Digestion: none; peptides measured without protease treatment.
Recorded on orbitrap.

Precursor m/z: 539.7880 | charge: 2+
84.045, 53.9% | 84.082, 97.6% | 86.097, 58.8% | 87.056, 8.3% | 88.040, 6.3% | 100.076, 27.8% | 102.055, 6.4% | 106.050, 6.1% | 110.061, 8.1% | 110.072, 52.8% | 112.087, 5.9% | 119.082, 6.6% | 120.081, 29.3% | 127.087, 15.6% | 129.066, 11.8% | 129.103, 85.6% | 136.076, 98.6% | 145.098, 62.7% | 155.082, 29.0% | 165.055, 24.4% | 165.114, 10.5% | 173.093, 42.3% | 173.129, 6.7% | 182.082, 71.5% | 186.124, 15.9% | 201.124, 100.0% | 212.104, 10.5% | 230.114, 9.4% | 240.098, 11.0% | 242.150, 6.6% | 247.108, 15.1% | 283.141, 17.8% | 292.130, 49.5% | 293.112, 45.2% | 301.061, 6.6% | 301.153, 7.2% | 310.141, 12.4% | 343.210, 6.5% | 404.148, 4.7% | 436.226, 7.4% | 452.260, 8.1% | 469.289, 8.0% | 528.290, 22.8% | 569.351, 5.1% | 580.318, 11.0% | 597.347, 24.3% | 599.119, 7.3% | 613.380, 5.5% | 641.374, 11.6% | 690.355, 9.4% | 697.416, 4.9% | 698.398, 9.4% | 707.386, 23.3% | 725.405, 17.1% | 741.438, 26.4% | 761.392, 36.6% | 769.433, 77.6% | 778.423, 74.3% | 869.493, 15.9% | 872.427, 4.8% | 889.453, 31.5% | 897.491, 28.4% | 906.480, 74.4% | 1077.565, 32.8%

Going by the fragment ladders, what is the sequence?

The precursor ion at m/z 539.7880 carries charge 2+, so its neutral mass is 1077.561 Da.

y ions read from the C-terminal end; the starting point is water plus a proton (19.018):
y1 182.082: +163.064 = Y
y2 310.141: +128.059 = Q
y(n) 707.386: +397.245 = an unresolved gap
y(n) 778.423: +71.037 = A
y(n) 906.480: +128.057 = Q
What remains between the final y ion and the whole peptide (MH+)? 172.09 = maybe A + T; order not shown

b series, read from the N-terminus, starting from a proton (1.007):
b2 173.093: +172.086 = maybe A + T; order not shown
b3 301.153: +128.060 = Q
b5 528.290: +227.137 = maybe A + R, or L/I + N, or Q + V; order not shown
b6 641.374: +113.084 = L/I
b7 769.433: +128.059 = Q
b8 897.491: +128.058 = Q
Difference between MH+ less water and the last b ion: 163.07 = Y

Given the precursor mass, the b ion at 528.290 and the y ion at 707.386 break bonds that are 156.10 apart: R

Reading, N- to C-terminus: [gap 172.086]QARLQQY (unresolved stretches are given as masses). Mass does not tell L from I, so L stands for either.

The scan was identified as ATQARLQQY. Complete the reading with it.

172.086 = AT (calculated 172.085)
Peptide mass: 1077.557 Da (calculated).

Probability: 99%
Matched peaks: Q-NH3 immonium (84.045), L/I immonium (86.097), R-NH3 immonium (112.087), Y immonium (136.076), a2 (145.098), b2-H2O (155.082), b2 (173.093), y1 (182.082), int(TQ-H2O) (212.104), int(TQ) (230.114), int(LQ) (242.150), b3-H2O (283.141), y2-H2O (292.130), y2-NH3 (293.112), b3 (301.153), y2 (310.141), int(QARL) (469.289), b5 (528.290), a6 (613.380), b6 (641.374), y5-NH3 (690.355), y5 (707.386), a7 (741.438), y6-NH3 (761.392), b7 (769.433), y6 (778.423), a8 (869.493), y7-NH3 (889.453), b8 (897.491), y7 (906.480)